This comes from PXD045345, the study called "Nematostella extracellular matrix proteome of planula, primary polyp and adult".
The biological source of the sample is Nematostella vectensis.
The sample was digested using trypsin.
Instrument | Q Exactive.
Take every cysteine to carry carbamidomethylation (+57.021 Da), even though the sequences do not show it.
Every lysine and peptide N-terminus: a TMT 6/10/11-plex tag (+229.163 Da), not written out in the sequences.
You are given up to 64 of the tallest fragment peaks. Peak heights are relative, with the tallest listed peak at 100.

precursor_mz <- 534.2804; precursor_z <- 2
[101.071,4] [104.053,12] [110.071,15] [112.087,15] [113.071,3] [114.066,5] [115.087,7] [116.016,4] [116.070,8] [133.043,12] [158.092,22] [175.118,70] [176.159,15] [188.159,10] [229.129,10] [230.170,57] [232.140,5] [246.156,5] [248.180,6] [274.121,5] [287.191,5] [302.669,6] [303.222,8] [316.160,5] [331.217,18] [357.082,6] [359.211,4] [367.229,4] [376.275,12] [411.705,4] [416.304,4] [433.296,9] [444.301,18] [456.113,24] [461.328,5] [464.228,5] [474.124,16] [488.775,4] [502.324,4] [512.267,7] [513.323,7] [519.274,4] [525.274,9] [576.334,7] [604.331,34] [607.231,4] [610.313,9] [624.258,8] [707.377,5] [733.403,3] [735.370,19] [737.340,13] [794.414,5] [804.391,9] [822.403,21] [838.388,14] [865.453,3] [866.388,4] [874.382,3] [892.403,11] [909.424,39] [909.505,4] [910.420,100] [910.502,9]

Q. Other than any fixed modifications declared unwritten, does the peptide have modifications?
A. No modification to report.

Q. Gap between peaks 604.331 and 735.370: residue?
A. The observed gap, 131.039, agrees with the residue mass of methionine (M), 131.040.

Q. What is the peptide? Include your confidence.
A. TLCMSAR - 0.99

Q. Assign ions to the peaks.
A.
M immonium 104.05
R-NH3 immonium 112.09
C(cam) immonium 133.04
y1-NH3 158.09
y1 175.12
y2-NH3 229.13
tag ion 230.17
y2 246.16
a1 303.22
y3-NH3 316.16
b1 331.22
a2 416.30
b2 444.30
y4 464.23
prec-H2O 2+ 525.27
a3 576.33
b3 604.33
y5-NH3 607.23
y5 624.26
a4 707.38
b4 735.37
y6 737.34
a5 794.41
b5-H2O 804.39
b5 822.40

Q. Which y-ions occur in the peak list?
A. y1, y2, y4, y5 and y6.

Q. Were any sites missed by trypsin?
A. None were missed.